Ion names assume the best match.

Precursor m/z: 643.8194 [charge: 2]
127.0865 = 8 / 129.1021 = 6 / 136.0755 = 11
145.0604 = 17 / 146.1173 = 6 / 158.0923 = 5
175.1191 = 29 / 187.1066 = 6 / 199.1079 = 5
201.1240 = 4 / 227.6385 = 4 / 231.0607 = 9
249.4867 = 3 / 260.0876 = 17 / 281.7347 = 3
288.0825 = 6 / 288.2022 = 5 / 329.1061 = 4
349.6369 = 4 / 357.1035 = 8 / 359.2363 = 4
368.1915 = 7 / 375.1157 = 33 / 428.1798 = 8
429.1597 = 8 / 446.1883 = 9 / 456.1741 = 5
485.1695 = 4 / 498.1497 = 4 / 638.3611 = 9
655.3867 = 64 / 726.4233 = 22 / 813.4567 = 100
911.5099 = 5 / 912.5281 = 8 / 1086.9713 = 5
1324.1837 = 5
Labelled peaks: y1 +R (175.1191), y2 +L (288.2022), y3 +A (359.2363), y6 +PAQ (655.3867), y7 +A (726.4233), y8 +S (813.4567), y9 +V (912.5281), b2 +SG (145.0604), b3 +D (260.0876), b4 +D (375.1157), y1-NH3 (158.0923), y6-NH3 (638.3611), b4-H2O (357.1035), b5-H2O (456.1741), VS internal (187.1066), DD internal (231.0607), GDD internal (288.0825), APAQ internal (368.1915)
Hits:
  SGDDVSAPAQALR - 0.99
PTMs: none | Molecular formula: C52H87N17O21 | Precursor error: -1.5 ppm | Share of listed intensity explained: 77% | Bonds covered: 9 of 12 | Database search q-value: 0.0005 | Protein match: C-type lectin domain-containing protein (PTSG_10931, F2URF2) | Location: 298-310

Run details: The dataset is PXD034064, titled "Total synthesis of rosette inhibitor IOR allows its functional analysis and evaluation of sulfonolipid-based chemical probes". The peptides result from digestion with trypsin.